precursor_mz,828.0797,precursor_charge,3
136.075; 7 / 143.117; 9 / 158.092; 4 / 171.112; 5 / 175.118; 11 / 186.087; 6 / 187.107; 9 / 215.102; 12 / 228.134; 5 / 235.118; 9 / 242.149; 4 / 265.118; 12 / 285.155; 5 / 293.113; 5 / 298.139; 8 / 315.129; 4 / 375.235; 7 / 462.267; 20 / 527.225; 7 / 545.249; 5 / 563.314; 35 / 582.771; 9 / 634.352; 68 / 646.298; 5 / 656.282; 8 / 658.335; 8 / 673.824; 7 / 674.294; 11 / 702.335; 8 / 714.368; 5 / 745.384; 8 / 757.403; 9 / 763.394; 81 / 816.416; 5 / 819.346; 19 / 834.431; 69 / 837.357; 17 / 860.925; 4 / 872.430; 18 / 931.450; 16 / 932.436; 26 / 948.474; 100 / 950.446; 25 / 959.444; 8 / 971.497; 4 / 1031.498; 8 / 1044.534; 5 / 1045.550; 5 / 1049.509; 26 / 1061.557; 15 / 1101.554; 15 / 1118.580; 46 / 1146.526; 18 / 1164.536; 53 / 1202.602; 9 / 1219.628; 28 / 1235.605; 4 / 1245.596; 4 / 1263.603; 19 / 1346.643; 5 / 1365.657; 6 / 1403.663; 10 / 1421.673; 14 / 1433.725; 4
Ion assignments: 175.12 = y1 +R, 375.24 = y3 +SL, 462.27 = y4 +S, 563.31 = y5 +T, 634.35 = y6 +A, 763.39 = y7 +E, 834.43 = y8 +A, 948.47 = y9 +N, 1061.56 = y10 +L, 1118.58 = y11 +G, 1219.63 = y12 +T, 1433.73 = y14 +DV, 293.11 = b2 +EY, 527.23 = b4 +PH, 674.29 = b5 +F, 837.36 = b6 +Y, 950.45 = b7 +L, 1049.51 = b8 +V, 1164.54 = b9 +D, 582.77 = b9(2+), 1263.60 = b10 +V, 1421.67 = b12 +TG, 158.09 = y1-NH3, 745.38 = y7-H2O, 816.42 = y8-H2O, 931.45 = y9-NH3, 1044.53 = y10-NH3, 1101.55 = y11-NH3, 1202.60 = y12-NH3, 656.28 = b5-H2O, 819.35 = b6-H2O, 932.44 = b7-H2O, 1031.50 = b8-H2O, 1146.53 = b9-H2O, 1245.60 = b10-H2O, 1346.64 = b11-H2O, 673.82 = b11-H2O(2+), 1403.66 = b12-H2O, 702.34 = b12-H2O(2+), 265.12 = a2, 646.30 = a5, 1235.61 = a10, 143.12 = internal GL-CO, 171.11 = internal GL, 186.09 = internal NA, 187.11 = internal VD-CO, 215.10 = internal VD, 228.13 = internal LN, 235.12 = internal PH, 285.16 = internal GLN, 315.13 = internal NAE, 545.25 = internal YPHF, 658.34 = internal PHFYL, 757.40 = internal PHFYLV, 136.08 = immonium Y
First choice: EYPHFYLVDVTGLNAEATSSLR (99%)
Elemental formula: C112H168N28O36 | Calculated mass: 2481.2176 Da | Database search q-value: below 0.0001 | Measured neutral mass: 2481.217 Da

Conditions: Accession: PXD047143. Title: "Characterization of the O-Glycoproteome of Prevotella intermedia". The sample was taken from Prevotella intermedia ATCC 25611 = DSM 20706. Sample details: strain: ATCC 25611. Protease used: trypsin. What were the spectra measured on? Orbitrap Fusion Lumos.